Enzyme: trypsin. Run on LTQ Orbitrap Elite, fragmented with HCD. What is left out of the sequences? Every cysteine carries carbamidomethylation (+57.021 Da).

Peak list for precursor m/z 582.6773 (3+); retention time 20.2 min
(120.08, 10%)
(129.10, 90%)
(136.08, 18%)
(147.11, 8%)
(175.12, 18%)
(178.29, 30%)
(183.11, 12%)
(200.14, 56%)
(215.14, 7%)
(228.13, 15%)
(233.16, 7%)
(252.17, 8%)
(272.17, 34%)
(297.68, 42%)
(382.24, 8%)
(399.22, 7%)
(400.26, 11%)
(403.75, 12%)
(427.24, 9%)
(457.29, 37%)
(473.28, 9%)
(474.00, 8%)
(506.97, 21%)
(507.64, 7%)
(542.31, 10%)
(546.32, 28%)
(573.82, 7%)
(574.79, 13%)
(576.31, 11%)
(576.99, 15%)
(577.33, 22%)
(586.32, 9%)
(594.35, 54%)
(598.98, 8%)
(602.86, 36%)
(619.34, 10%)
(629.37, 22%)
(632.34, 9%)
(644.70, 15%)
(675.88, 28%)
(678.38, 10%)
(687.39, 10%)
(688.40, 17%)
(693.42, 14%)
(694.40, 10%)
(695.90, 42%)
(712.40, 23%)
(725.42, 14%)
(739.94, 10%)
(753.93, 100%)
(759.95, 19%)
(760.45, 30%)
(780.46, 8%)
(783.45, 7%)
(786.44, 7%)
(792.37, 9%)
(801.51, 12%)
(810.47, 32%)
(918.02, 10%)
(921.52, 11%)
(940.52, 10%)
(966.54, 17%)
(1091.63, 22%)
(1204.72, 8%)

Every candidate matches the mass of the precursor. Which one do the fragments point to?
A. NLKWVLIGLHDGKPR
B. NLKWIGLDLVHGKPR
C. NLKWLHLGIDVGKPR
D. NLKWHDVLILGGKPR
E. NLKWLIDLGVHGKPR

B, sequence NLKWIGLDLVHGKPR.

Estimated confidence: 99%
Identified fragments: 175.12 (y1), 272.17 (y2), 457.29 (y4), 594.35 (y5), 297.68 (y5++), 693.42 (y6), 403.75 (y7++), 921.52 (y8), 1091.63 (y10), 546.32 (y10++), 1204.72 (y11), 602.86 (y11++), 695.90 (y12++), 759.95 (y13++), 506.97 (y13+++), 228.13 (b2), 542.31 (b4), 940.52 (b8), 687.39 (y12-NH3++), 694.40 (b6-H2O), 200.14 (a2), 399.22 (internal IGLD), 760.45 (y13++ isotope)